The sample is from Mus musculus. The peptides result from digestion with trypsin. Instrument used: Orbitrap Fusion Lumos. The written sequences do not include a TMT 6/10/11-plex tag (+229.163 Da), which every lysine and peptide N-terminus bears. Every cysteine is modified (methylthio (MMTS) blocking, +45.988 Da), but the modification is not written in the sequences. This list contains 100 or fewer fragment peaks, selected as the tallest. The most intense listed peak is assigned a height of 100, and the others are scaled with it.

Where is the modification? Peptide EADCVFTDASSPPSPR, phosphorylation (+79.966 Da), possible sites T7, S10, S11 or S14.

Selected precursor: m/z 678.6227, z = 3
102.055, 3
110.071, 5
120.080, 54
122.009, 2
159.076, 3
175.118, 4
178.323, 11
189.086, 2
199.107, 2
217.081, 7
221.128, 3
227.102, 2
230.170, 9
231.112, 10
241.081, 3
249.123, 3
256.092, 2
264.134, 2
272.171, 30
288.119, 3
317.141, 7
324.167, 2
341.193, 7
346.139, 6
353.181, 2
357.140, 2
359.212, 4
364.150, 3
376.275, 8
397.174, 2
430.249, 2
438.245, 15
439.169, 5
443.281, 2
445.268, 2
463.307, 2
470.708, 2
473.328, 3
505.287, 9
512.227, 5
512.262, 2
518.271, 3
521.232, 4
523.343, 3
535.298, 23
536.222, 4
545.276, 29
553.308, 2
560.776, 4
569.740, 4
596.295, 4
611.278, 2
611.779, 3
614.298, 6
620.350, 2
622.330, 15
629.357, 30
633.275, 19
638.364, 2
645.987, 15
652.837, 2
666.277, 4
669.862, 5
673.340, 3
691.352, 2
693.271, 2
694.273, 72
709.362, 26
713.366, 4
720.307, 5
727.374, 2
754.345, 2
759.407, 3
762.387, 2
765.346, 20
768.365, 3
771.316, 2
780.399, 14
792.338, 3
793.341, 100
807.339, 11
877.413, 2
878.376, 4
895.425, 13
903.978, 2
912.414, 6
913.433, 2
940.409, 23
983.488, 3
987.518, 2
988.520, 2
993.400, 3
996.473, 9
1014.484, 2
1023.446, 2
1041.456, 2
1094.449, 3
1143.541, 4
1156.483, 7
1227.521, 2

ion(s): y5++ at 317.141, y3 at 439.169 and y5 at 633.275 | fits: S14 | does not fit: S11. Looking at y5++ at 317.141, y3 at 439.169 and y5 at 633.275, the match is with S14, not with S10. It is S14, and not T7, that fits y5 at 633.275, y7 at 807.339 and b8 at 1156.483. EADCVFTDASSPPS[Phospho]PR, with S14 as the site.

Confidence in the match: near certain, 99%
Fragment annotation:
mz,ion
175.118,y1 +R
272.171,y2 +P
439.169,y3 +S[Phospho]
536.222,y4 +P
633.275,y5 +P
317.141,y5++
720.307,y6 +S
807.339,y7 +S
878.376,y8 +A
993.400,y9 +D
1094.449,y10 +T
359.212,b1 +E
430.249,b2 +A
545.276,b3 +D
694.273,b4 +C
793.341,b5 +V
940.409,b6 +F
1041.456,b7 +T
1156.483,b8 +D
1227.521,b9 +A
341.193,y3-H3PO4
438.245,y4-H3PO4
535.298,y5-H3PO4
622.330,y6-H3PO4
709.362,y7-H3PO4
780.399,y8-H3PO4
895.425,y9-H3PO4
996.473,y10-H3PO4
1143.541,y11-H3PO4
1023.446,b7-H2O
666.277,a4
765.346,a5
912.414,a6
159.076,internal AS
189.086,internal TD-CO
217.081,internal TD
221.128,internal FT-CO
231.112,internal FT-H2O
249.123,internal FT
288.119,internal TDA
346.139,internal FTD-H2O
364.150,internal FTD
102.055,immonium E
120.080,immonium F
230.170,whole tag